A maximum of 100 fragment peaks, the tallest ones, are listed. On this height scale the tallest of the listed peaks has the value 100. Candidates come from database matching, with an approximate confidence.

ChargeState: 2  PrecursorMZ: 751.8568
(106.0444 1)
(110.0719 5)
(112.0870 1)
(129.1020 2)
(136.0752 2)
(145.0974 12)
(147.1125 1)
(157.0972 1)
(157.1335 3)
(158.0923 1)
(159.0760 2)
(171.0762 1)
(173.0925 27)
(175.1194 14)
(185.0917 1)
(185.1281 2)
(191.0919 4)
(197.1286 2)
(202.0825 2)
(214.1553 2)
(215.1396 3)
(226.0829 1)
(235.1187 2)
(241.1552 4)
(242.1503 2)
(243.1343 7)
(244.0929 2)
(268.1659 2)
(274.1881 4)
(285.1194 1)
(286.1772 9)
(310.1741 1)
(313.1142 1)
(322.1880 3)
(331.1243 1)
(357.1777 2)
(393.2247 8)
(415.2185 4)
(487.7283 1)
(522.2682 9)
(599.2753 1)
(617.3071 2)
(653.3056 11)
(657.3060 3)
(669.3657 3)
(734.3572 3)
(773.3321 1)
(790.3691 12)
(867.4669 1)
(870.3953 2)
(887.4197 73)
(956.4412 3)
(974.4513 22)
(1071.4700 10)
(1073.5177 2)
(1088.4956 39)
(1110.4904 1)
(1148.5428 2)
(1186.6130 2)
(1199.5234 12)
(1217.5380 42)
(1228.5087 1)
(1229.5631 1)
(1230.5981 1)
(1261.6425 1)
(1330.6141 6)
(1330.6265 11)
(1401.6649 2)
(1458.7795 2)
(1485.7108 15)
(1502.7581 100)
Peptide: TAIENSPHMEAFR (prob. 0.99)
Elemental formula: C64H99N19O21S | Matched intensity: 68% | Backbone bonds with an ion: 12 of 12 | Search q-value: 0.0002 | Source protein: Chaperone protein HtpG (htpG, A0ABY3Z9B6) | Protein positions: 452-464 | Precursor neutral mass: 1501.699 Da | Order taken from the database: none
Peak labels:
m/z 110.0719: imm(H)
m/z 112.0870: imm(R-NH3)
m/z 145.0974: a2
m/z 157.0972: internal-SP-CO
m/z 157.1335: internal-AI-CO
m/z 158.0923: y1-NH3
m/z 173.0925: b2
m/z 175.1194: y1
m/z 185.0917: internal-SP
m/z 185.1281: internal-AI
m/z 202.0825: internal-NS
m/z 215.1396: internal-IE-CO
m/z 226.0829: internal-EN-H2O
m/z 235.1187: internal-PH
m/z 243.1343: internal-IE
m/z 244.0929: internal-EN
m/z 268.1659: b3-H2O
m/z 286.1772: b3
m/z 313.1142: internal-ENS-H2O
m/z 322.1880: y2
m/z 331.1243: internal-ENS
m/z 357.1777: internal-IEN
m/z 393.2247: y3
m/z 415.2185: b4
m/z 487.7283: y8 2+
m/z 522.2682: y4
m/z 653.3056: y5
m/z 657.3060: y11-NH3 2+
m/z 790.3691: y6
m/z 870.3953: y7-NH3
m/z 887.4197: y7
m/z 956.4412: y8-H2O
m/z 974.4513: y8
m/z 1071.4700: y9-NH3
m/z 1088.4956: y9
m/z 1110.4904: b10
m/z 1199.5234: y10-H2O
m/z 1217.5380: y10
m/z 1330.6265: y11
m/z 1401.6649: y12

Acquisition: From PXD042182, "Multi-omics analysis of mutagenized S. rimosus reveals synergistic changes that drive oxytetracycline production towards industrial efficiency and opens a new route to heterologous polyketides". Sample origin: Streptomyces rimosus subsp. rimosus. Conditions of this sample: material: cells. The peptides result from digestion with trypsin. MS/MS acquired on Q Exactive HF. Fragment m/z values are singly charged equivalents where a charge could be assigned, and as recorded otherwise.